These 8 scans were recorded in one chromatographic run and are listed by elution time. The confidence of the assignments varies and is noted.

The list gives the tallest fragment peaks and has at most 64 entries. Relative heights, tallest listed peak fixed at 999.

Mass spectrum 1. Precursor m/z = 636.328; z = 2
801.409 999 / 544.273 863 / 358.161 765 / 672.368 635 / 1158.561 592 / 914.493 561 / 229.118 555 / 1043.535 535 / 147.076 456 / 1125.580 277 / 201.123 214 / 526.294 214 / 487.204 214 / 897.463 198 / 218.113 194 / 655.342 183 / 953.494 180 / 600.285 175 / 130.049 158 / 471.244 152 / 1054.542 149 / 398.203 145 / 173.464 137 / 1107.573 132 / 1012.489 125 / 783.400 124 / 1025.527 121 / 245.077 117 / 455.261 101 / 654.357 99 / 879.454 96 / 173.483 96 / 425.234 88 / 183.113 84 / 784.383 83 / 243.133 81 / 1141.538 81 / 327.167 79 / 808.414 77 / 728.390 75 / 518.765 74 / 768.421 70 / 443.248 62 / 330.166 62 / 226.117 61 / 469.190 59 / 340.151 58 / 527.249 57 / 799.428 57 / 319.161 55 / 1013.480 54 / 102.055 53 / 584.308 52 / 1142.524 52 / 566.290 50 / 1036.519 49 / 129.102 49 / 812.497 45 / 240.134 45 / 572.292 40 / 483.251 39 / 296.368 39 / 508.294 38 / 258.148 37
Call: IDELEKPQTAQ
Probability: 0.99
Elemental formula: C54H90N14O21
Protein's organism: Schizosaccharomyces japonicus
Peak annotations:
801.409 999 (y7) / 544.273 863 (y5) / 358.161 765 (b3) / 672.368 635 (y6) / 1158.561 592 (y10) / 914.493 561 (y8) / 229.118 555 (b2) / 1043.535 535 (y9) / 147.076 456 (y1) / 1125.580 277 (b10) / 201.123 214 (a2) / 526.294 214 (none) / 487.204 214 (internal DELE) / 897.463 198 (y8-NH3) / 218.113 194 (y2) / 655.342 183 (y6-NH3) / 953.494 180 (b8) / 600.285 175 (b5) / 130.049 158 (y1-NH3) / 471.244 152 (b4) / 1054.542 149 (b9) / 398.203 145 (internal PQTA) / 173.464 137 (none) / 1107.573 132 (b10-H2O) / 1012.489 125 (none) / 783.400 124 (y7-H2O) / 1025.527 121 (y9-H2O) / 245.077 117 (internal DE) / 455.261 101 (internal KPQT) / 654.357 99 (y6-H2O) / 879.454 96 (none) / 173.483 96 (none) / 425.234 88 (none) / 183.113 84 (none) / 784.383 83 (y7-NH3) / 243.133 81 (internal EL) / 1141.538 81 (y10-NH3) / 327.167 79 (internal PQT) / 808.414 77 (b7-NH3) / 728.390 75 (none) / 518.765 74 (b9-H2O^2) / 768.421 70 (none) / 443.248 62 (a4) / 330.166 62 (a3) / 226.117 61 (internal PQ) / 469.190 59 (none) / 340.151 58 (b3-H2O) / 527.249 57 (y5-NH3) / 799.428 57 (none) / 319.161 55 (y3) / 1013.480 54 (none) / 102.055 53 (imm(E)) / 584.308 52 (none) / 1142.524 52 (none) / 566.290 50 (none) / 1036.519 49 (none) / 129.102 49 (none) / 812.497 45 (none) / 240.134 45 (none) / 572.292 40 (a5) / 483.251 39 (none) / 296.368 39 (none) / 508.294 38 (none) / 258.148 37 (none)

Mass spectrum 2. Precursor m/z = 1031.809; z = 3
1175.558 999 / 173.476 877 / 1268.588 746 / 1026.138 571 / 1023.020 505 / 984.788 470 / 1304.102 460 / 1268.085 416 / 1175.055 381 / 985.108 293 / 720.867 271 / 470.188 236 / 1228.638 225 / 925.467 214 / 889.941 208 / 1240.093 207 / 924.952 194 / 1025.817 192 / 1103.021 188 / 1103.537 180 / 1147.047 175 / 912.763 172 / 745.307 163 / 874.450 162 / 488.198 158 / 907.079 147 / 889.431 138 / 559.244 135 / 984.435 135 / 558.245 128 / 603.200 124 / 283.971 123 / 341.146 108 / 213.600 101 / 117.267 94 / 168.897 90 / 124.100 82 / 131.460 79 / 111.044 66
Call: AASEQ[Deamidated]AGEGSC[Carbamidomethyl]PVATSSHHPEKPTSVLDDK
Probability: 0.85
Other contenders: other (0.15)
Elemental formula: C127H201N37O51S
Protein's organism: Schizosaccharomyces japonicus
Peak annotations:
1175.558 999 (y22^2 isotope) / 173.476 877 (none) / 1268.588 746 (y24^2 isotope) / 1026.138 571 (parent-NH3^3) / 1023.020 505 (y19^2) / 984.788 470 (none) / 1304.102 460 (none) / 1268.085 416 (y24^2) / 1175.055 381 (y22^2) / 985.108 293 (none) / 720.867 271 (none) / 470.188 236 (b5-H2O) / 1228.638 225 (y11) / 925.467 214 (none) / 889.941 208 (none) / 1240.093 207 (none) / 924.952 194 (y17^2) / 1025.817 192 (parent-H2O^3) / 1103.021 188 (y20^2) / 1103.537 180 (none) / 1147.047 175 (none) / 912.763 172 (none) / 745.307 163 (b8) / 874.450 162 (y8) / 488.198 158 (b5) / 907.079 147 (none) / 889.431 138 (y16^2) / 559.244 135 (b6) / 984.435 135 (none) / 558.245 128 (none) / 603.200 124 (none) / 283.971 123 (none) / 341.146 108 (b4-H2O) / 213.600 101 (none) / 117.267 94 (none) / 168.897 90 (none) / 124.100 82 (none) / 131.460 79 (none) / 111.044 66 (none)

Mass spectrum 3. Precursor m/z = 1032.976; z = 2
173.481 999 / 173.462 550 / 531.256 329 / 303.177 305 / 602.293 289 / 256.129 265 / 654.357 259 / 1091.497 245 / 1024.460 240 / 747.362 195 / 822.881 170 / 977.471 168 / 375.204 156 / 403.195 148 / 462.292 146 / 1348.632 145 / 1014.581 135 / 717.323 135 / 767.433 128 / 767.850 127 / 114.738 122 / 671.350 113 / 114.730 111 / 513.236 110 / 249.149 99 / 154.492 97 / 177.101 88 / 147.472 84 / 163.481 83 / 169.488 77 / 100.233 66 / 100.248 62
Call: SPAFQAN[Deamidated]GSINTESIEDQR
Probability: 0.90
Elemental formula: C85H133N25O35
Protein's organism: Schizosaccharomyces japonicus
Peak annotations:
173.481 999 (none) / 173.462 550 (none) / 531.256 329 (b5) / 303.177 305 (y2) / 602.293 289 (b6) / 256.129 265 (b3) / 654.357 259 (none) / 1091.497 245 (y9) / 1024.460 240 (parent-NH3^2) / 747.362 195 (y6) / 822.881 170 (y15-H2O^2) / 977.471 168 (none) / 375.204 156 (a4) / 403.195 148 (b4) / 462.292 146 (none) / 1348.632 145 (y12) / 1014.581 135 (none) / 717.323 135 (b7) / 767.433 128 (none) / 767.850 127 (y14^2) / 114.738 122 (none) / 671.350 113 (none) / 114.730 111 (none) / 513.236 110 (none) / 249.149 99 (none) / 154.492 97 (none) / 177.101 88 (none) / 147.472 84 (none) / 163.481 83 (none) / 169.488 77 (none) / 100.233 66 (none) / 100.248 62 (none)

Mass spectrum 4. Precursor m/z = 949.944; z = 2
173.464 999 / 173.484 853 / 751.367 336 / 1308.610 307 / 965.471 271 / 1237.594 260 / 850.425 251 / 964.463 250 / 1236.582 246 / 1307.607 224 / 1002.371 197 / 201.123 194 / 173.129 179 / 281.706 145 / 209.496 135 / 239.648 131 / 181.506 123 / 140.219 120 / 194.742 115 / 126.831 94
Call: SLFDEAGSQNVQSM[Oxidation]IEK
Probability: 0.90
Elemental formula: C79H127N21O31S
Protein's organism: Schizosaccharomyces japonicus
Peak annotations:
173.464 999 (none) / 173.484 853 (none) / 751.367 336 (y6) / 1308.610 307 (y12 isotope) / 965.471 271 (y8 isotope) / 1237.594 260 (y11 isotope) / 850.425 251 (y7) / 964.463 250 (y8) / 1236.582 246 (y11) / 1307.607 224 (y12) / 1002.371 197 (none) / 201.123 194 (b2) / 173.129 179 (a2) / 281.706 145 (none) / 209.496 135 (none) / 239.648 131 (none) / 181.506 123 (none) / 140.219 120 (none) / 194.742 115 (none) / 126.831 94 (none)

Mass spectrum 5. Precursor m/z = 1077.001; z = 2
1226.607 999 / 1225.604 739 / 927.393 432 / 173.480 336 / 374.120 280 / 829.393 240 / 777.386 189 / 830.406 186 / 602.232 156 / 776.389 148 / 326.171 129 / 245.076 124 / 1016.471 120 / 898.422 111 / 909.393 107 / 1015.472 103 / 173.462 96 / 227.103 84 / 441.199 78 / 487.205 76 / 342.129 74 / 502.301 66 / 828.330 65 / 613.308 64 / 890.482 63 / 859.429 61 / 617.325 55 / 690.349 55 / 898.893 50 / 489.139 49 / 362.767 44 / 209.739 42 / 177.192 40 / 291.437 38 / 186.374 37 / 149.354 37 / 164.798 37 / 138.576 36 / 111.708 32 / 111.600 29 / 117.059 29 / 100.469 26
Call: DEELDPEVPLGEPDDEVVR picked at isotope +1
Probability: 0.99
Elemental formula: C91H142N22O38
Protein's organism: Schizosaccharomyces japonicus
Peak annotations:
1226.607 999 (y11 isotope) / 1225.604 739 (y11) / 927.393 432 (b8) / 173.480 336 (none) / 374.120 280 (b3) / 829.393 240 (none) / 777.386 189 (none) / 830.406 186 (none) / 602.232 156 (b5) / 776.389 148 (none) / 326.171 129 (internal LDP) / 245.076 124 (b2) / 1016.471 120 (y9 isotope) / 898.422 111 (none) / 909.393 107 (b8-H2O) / 1015.472 103 (y9) / 173.462 96 (none) / 227.103 84 (internal PE) / 441.199 78 (internal DPEV) / 487.205 76 (b4) / 342.129 74 (internal DPE) / 502.301 66 (y4) / 828.330 65 (b7) / 613.308 64 (y11^2) / 890.482 63 (none) / 859.429 61 (none) / 617.325 55 (y5) / 690.349 55 (none) / 898.893 50 (none) / 489.139 49 (none) / 362.767 44 (none) / 209.739 42 (none) / 177.192 40 (none) / 291.437 38 (none) / 186.374 37 (none) / 149.354 37 (none) / 164.798 37 (none) / 138.576 36 (none) / 111.708 32 (none) / 111.600 29 (none) / 117.059 29 (none) / 100.469 26 (none)

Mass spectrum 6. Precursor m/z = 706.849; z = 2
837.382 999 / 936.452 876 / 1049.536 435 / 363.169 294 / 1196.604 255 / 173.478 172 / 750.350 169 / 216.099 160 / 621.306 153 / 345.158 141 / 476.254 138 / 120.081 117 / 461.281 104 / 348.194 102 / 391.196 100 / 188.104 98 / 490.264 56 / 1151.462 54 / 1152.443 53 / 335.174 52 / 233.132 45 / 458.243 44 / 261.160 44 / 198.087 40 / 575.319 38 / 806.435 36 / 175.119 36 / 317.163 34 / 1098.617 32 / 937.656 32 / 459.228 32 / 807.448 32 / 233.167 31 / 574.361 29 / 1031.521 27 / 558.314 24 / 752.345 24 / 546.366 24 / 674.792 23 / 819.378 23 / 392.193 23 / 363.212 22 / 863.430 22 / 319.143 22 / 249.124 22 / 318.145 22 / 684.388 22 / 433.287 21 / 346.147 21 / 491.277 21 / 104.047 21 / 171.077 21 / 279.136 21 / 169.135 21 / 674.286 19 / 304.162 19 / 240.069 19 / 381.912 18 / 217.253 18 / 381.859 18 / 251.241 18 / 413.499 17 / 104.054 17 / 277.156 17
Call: NTFLVSEMVSER picked at isotope +1
Probability: 0.99
Elemental formula: C60H98N16O21S
Protein's organism: Schizosaccharomyces japonicus
Peak annotations:
837.382 999 (y7) / 936.452 876 (y8) / 1049.536 435 (y9) / 363.169 294 (b3) / 1196.604 255 (y10) / 173.478 172 (none) / 750.350 169 (y6) / 216.099 160 (b2) / 621.306 153 (y5) / 345.158 141 (b3-H2O) / 476.254 138 (b4) / 120.081 117 (imm(F)) / 461.281 104 (internal TFLV) / 348.194 102 (none) / 391.196 100 (y3) / 188.104 98 (a2) / 490.264 56 (y4) / 1151.462 54 (none) / 1152.443 53 (none) / 335.174 52 (a3) / 233.132 45 (none) / 458.243 44 (b4-H2O) / 261.160 44 (internal FL) / 198.087 40 (b2-H2O) / 575.319 38 (b5) / 806.435 36 (none) / 175.119 36 (y1) / 317.163 34 (none) / 1098.617 32 (none) / 937.656 32 (none) / 459.228 32 (b4-NH3) / 807.448 32 (none) / 233.167 31 (internal FL-CO) / 574.361 29 (none) / 1031.521 27 (y9-H2O) / 558.314 24 (none) / 752.345 24 (none) / 546.366 24 (none) / 674.792 23 (none) / 819.378 23 (y7-H2O) / 392.193 23 (none) / 363.212 22 (none) / 863.430 22 (none) / 319.143 22 (none) / 249.124 22 (internal TF) / 318.145 22 (none) / 684.388 22 (none) / 433.287 21 (none) / 346.147 21 (none) / 491.277 21 (none) / 104.047 21 (none) / 171.077 21 (none) / 279.136 21 (none) / 169.135 21 (none) / 674.286 19 (none) / 304.162 19 (y2) / 240.069 19 (none) / 381.912 18 (none) / 217.253 18 (none) / 381.859 18 (none) / 251.241 18 (none) / 413.499 17 (none) / 104.054 17 (imm(M)) / 277.156 17 (none)

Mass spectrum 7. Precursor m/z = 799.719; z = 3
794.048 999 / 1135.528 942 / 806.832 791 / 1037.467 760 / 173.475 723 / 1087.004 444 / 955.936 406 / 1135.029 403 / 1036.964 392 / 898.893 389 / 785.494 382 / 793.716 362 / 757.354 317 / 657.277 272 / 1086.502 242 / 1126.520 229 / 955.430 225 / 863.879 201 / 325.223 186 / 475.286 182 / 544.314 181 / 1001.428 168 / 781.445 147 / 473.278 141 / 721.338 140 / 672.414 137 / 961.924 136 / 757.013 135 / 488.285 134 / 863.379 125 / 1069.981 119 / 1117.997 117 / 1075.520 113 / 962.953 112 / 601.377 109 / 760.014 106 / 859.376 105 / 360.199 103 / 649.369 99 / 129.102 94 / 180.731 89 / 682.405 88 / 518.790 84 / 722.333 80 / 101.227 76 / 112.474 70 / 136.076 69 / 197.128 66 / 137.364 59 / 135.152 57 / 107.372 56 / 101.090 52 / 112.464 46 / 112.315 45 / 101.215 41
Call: KPVYLAIPSDSGYFSC[Carbamidomethyl]DASGLK with a sodium ion in place of a proton (+21.982 Da); the site is not settled
Probability: 0.40
Other contenders: other (0.60)
Peak annotations:
794.048 999 (parent-NH3^3) / 1135.528 942 (y21^2 isotope) / 806.832 791 (y15^2) / 1037.467 760 (y19^2 isotope) / 173.475 723 (none) / 1087.004 444 (y20^2 isotope) / 955.936 406 (y18^2 isotope) / 1135.029 403 (y21^2) / 1036.964 392 (y19^2) / 898.893 389 (y17^2) / 785.494 382 (b7) / 793.716 362 (parent-H2O^3) / 757.354 317 (none) / 657.277 272 (y12^2) / 1086.502 242 (y20^2) / 1126.520 229 (y21-NH3^2) / 955.430 225 (y18^2) / 863.879 201 (y16^2 isotope) / 325.223 186 (b3) / 475.286 182 (y5) / 544.314 181 (internal PVYLA) / 1001.428 168 (none) / 781.445 147 (none) / 473.278 141 (internal PVYL) / 721.338 140 (none) / 672.414 137 (b6) / 961.924 136 (b17^2) / 757.013 135 (none) / 488.285 134 (b4) / 863.379 125 (y16^2) / 1069.981 119 (none) / 1117.997 117 (none) / 1075.520 113 (none) / 962.953 112 (none) / 601.377 109 (b5) / 760.014 106 (none) / 859.376 105 (y8) / 360.199 103 (none) / 649.369 99 (none) / 129.102 94 (y1-H2O) / 180.731 89 (none) / 682.405 88 (none) / 518.790 84 (none) / 722.333 80 (none) / 101.227 76 (none) / 112.474 70 (none) / 136.076 69 (imm(Y)) / 197.128 66 (internal PV) / 137.364 59 (none) / 135.152 57 (none) / 107.372 56 (none) / 101.090 52 (none) / 112.464 46 (none) / 112.315 45 (none) / 101.215 41 (none)

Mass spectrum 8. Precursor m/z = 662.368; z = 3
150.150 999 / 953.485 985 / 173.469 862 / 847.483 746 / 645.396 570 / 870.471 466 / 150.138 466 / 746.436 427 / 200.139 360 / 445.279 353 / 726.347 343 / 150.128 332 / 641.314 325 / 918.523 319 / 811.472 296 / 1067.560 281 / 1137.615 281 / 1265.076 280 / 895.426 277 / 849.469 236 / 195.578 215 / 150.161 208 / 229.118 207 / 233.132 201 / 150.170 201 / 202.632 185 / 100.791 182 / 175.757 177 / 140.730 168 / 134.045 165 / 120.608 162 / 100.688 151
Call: NLIFHNVDLATTTVGQLK picked at isotope +1
Probability: 0.90
Elemental formula: C89H146N24O27
Protein's organism: Schizosaccharomyces japonicus
Peak annotations:
150.150 999 (none) / 953.485 985 (b8) / 173.469 862 (none) / 847.483 746 (y8) / 645.396 570 (y6) / 870.471 466 (y16-NH3^2) / 150.138 466 (none) / 746.436 427 (y7) / 200.139 360 (a2) / 445.279 353 (y4) / 726.347 343 (none) / 150.128 332 (none) / 641.314 325 (none) / 918.523 319 (y9) / 811.472 296 (none) / 1067.560 281 (none) / 1137.615 281 (b10) / 1265.076 280 (none) / 895.426 277 (none) / 849.469 236 (none) / 195.578 215 (none) / 150.161 208 (none) / 229.118 207 (none) / 233.132 201 (none) / 150.170 201 (none) / 202.632 185 (none) / 100.791 182 (none) / 175.757 177 (none) / 140.730 168 (none) / 134.045 165 (none) / 120.608 162 (none) / 100.688 151 (none)

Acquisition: The sample was obtained from Schizosaccharomyces japonicus. The study asks which proteins stably or transiently associate with the nuclear poly(A)-binding protein Pab2 in fission yeast Schizosaccharomyces japonicus, as part of work on Pab2's role in centromeric heterochromatin. Biotinylated proteins from a strain expressing Pab2-TurboID were compared with those from the untagged parental strain. Experimental condition: material: vegetative cells; genotype: Pab2-TurboID fusion; treatment: bait: Pab2-TurboID proximity labeling; extract: streptavidin enrichment of biotinylated proteins. Digest: trypsin. Which instrument and fragmentation? Orbitrap Fusion and HCD.